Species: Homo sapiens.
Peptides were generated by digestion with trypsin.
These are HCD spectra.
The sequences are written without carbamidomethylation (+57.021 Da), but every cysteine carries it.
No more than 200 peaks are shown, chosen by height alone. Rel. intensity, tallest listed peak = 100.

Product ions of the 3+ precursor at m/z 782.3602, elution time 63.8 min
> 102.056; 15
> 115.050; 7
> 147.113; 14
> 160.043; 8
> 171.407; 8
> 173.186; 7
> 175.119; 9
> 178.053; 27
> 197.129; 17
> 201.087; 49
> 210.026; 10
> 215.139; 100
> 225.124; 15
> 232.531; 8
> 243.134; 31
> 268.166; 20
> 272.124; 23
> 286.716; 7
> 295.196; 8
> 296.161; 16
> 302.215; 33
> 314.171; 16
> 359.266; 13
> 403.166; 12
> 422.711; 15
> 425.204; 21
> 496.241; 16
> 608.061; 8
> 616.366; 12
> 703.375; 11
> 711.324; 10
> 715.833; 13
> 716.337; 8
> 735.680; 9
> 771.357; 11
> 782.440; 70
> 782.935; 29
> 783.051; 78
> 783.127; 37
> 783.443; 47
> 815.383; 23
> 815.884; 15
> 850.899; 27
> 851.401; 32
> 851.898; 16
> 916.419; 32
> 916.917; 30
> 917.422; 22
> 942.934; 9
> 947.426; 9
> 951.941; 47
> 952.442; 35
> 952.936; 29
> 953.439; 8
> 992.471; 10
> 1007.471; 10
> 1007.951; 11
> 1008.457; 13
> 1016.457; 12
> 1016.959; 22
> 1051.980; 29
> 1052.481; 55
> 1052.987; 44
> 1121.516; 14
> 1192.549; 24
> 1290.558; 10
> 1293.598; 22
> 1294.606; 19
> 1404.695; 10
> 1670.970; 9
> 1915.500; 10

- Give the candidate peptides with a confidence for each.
  ELAEAMAAQHTAESECEQLVK, good

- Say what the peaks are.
  102.056	a1
147.113	y1
201.087	internal AE
215.139	a2
225.124	b2-H2O
243.134	b2
272.124	internal AEA
296.161	b3-H2O
314.171	b3
359.266	y3
403.166	internal AEAM
425.204	b4-H2O
496.241	b5-H2O
616.366	y5
715.833	y12^2+
716.337	y12^2+ isotope
815.383	y14^2+
815.884	y14^2+ isotope
850.899	y15^2+
851.401	y15^2+ isotope
851.898	y15^2+ 2nd isotope
916.419	y16^2+
916.917	y16^2+ isotope
917.422	y16^2+ 2nd isotope
942.934	y17-H2O^2+
951.941	y17^2+
952.442	y17^2+ isotope
952.936	y17^2+ 2nd isotope
953.439	y17^2+ 3rd isotope
992.471	y8
1007.951	y18-NH3^2+
1008.457	y18-NH3^2+ isotope
1016.457	y18^2+
1016.959	y18^2+ isotope
1051.980	y19^2+
1052.481	b10
1121.516	y9
1192.549	y10
1293.598	y11
1294.606	y11 isotope